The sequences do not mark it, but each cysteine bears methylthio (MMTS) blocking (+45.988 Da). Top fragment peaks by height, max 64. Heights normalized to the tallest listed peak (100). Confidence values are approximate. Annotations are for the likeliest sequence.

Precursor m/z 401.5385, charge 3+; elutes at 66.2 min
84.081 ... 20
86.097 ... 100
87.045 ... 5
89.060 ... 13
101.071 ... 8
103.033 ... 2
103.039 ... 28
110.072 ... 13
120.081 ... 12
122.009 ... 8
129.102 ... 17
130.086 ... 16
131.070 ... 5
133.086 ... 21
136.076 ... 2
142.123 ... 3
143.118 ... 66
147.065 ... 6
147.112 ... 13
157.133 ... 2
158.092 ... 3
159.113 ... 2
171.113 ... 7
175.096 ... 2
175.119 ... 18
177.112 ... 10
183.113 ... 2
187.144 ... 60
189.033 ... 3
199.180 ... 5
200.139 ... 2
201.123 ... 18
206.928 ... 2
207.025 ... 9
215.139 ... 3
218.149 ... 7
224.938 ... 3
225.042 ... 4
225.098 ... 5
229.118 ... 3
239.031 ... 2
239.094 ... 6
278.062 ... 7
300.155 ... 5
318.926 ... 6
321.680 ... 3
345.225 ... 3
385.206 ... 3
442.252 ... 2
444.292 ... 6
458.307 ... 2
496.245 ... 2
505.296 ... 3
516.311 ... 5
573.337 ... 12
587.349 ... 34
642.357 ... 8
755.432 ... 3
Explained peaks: 147.112 = y1 +K; 218.149 = y2 +A; 505.296 = y5 +SSI; 642.357 = y6 +H; 321.680 = y6++; 755.432 = y7 +I; 442.252 = y9++ +GA; 171.113 = b2 +GL; 129.102 = y1-H2O; 130.086 = y1-NH3; 200.139 = y2-H2O; 201.123 = y2-NH3; 143.118 = a2; 207.025 = CG internal; 225.098 = HS internal; 278.062 = CGA internal; 84.081 = immonium K-NH3; 86.097 = immonium L/I; 110.072 = immonium H
Suggested sequence: GLCGAIHSSIAK (prob. 99%)
Molecular formula: C50H87N15O15S2 | Precursor mass error: -0.9 ppm | Intensity explained: 50% | Bond coverage: 7 of 11 | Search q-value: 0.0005 | Source protein: ATP synthase F(1) complex subunit gamma, mitochondrial (ATP5F1C, P36542) | Location: 101-112 | Neutral mass: 1201.594 Da

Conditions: Taxon: Homo sapiens. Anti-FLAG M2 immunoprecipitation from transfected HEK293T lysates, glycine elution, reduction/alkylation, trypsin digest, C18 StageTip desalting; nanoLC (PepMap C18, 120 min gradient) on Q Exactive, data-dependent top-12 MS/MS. Experimental condition: strain: HEK293T; material: cells (anti-FLAG immunoprecipitate); treatment: empty vector control; time: 48 h after transfection; extract: glycine eluate, trypsin digest. The sample was digested using trypsin. Which instrument and fragmentation? Q Exactive and HCD.